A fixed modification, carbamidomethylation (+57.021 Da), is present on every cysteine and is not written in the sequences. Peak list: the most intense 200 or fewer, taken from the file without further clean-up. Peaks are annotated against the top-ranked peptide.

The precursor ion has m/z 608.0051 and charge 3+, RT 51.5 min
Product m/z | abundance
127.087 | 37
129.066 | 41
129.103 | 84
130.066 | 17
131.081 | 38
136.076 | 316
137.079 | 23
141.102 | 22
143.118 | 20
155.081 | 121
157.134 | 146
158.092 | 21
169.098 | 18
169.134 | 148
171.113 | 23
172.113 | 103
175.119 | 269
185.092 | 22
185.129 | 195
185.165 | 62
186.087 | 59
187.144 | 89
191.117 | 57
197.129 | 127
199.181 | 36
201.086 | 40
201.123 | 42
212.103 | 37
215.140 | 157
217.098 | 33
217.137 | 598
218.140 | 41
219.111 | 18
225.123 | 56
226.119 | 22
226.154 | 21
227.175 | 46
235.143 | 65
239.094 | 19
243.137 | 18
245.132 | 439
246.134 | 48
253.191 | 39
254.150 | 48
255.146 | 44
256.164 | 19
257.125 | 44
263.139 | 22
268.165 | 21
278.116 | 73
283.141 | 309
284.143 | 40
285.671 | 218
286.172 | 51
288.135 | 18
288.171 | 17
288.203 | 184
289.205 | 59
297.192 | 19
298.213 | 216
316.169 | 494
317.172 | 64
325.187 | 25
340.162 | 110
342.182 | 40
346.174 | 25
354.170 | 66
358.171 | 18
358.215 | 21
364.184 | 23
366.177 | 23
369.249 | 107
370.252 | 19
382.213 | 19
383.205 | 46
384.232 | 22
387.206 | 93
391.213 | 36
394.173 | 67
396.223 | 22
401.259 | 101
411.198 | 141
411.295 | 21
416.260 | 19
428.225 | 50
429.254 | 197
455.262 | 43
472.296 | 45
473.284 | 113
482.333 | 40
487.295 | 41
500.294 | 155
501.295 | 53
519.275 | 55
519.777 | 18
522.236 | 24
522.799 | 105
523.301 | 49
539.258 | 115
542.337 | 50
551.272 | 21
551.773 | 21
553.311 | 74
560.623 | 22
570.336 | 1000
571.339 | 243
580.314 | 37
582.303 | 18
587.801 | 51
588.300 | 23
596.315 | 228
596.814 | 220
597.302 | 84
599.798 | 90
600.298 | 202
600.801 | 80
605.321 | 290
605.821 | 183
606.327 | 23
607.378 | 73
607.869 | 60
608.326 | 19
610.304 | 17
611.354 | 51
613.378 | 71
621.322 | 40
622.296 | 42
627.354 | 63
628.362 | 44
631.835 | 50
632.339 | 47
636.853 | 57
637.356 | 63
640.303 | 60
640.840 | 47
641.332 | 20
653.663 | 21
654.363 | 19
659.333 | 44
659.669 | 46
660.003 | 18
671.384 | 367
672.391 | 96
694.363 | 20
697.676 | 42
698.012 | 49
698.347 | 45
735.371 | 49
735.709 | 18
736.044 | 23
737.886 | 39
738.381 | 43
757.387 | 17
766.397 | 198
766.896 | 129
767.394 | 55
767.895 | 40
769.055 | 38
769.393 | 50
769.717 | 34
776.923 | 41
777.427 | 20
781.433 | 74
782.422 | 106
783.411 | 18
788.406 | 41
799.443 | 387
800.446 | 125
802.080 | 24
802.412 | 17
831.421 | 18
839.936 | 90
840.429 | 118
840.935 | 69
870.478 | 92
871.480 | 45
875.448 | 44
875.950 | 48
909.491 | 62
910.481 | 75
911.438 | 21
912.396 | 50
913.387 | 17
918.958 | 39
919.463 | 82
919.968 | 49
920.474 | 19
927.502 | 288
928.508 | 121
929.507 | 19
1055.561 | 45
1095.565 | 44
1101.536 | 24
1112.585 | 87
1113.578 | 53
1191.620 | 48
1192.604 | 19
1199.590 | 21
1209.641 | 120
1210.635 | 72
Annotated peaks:
mz,ion
175.119,y1+ +R
288.203,y2+ +L
416.260,y3+ +Q
473.284,y4+ +G
570.336,y5+ +P
285.671,y5++
671.384,y6+ +T
799.443,y7+ +Q
870.478,y8+ +A
927.502,y9+ +G
1055.561,y10+ +Q
1112.585,y11+ +G
1209.641,y12+ +P
605.321,y12++
640.840,y13++ +A
245.132,b2+ +ML
316.169,b3+ +A
429.254,b4+ +I
542.337,b5+ +L
613.378,b6+ +A
158.092,y1-NH3+
553.311,y5-NH3+
654.363,y6-NH3+
781.433,y7-H2O+
782.422,y7-NH3+
909.491,y9-H2O+
910.481,y9-NH3+
519.275,y10-H2O++
1095.565,y11-NH3+
1191.620,y12-H2O+
1192.604,y12-NH3+
596.315,y12-H2O++
631.835,y13-H2O++
217.137,a2+
288.171,a3+
401.259,a4+
127.087,PG-CO internal
129.066,GA internal
141.102,AP-CO internal
155.081,PG internal
157.134,LA-CO internal
169.098,AP internal
185.129,LA internal
186.087,GQ internal
199.181,IL-CO internal
226.119,APG internal
227.175,IL internal
257.125,QGA internal
283.141,PGQ internal
298.213,LAI internal
340.162,PGQG internal
358.171,GAQT internal
369.249,AILA internal
396.223,PGQL internal
411.198,PGQGA internal
411.295,LAIL internal
539.258,PGQGAQ internal
218.140,a2+ M+1
246.134,b2+ M+1
284.143,PGQ internal M+1
286.172,y5++ M+1
289.205,y2+ M+1
317.172,b3+ M+1
370.252,AILA internal M+1
519.777,y10-H2O++ M+1
571.339,y5+ M+1
596.814,y12-H2O++ M+1
605.821,y12++ M+1
606.327,y12++ M+2
632.339,y13-H2O++ M+1
672.391,y6+ M+1
800.446,y7+ M+1
871.480,y8+ M+1
928.508,y9+ M+1
929.507,y9+ M+2
1210.635,y12+ M+1
ID: MLAILAPGQGAQTPGQLR 0.99
Mods: none; Formula: C79H136N24O23S; Matched intensity: 61%; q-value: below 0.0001; Protein match: [acyl-carrier-protein] S-malonyltransferase (FRAAL5668, Q0RE14); Position in protein: 1-18; Organism: Frankia alni; Order not shown by the fragments: M1-L2
Probably mixed in: GGYFPVPPTDHFTDLR (3+), giving b3+ 278.116, b5+ 522.236, y6+ 788.406, y9+ 1101.536

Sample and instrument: Sampled organism(s): Frankia alni ACN14a. Sample details: strain: ACN14a. Digestion protease: trypsin. Instrument for these spectra: Q Exactive.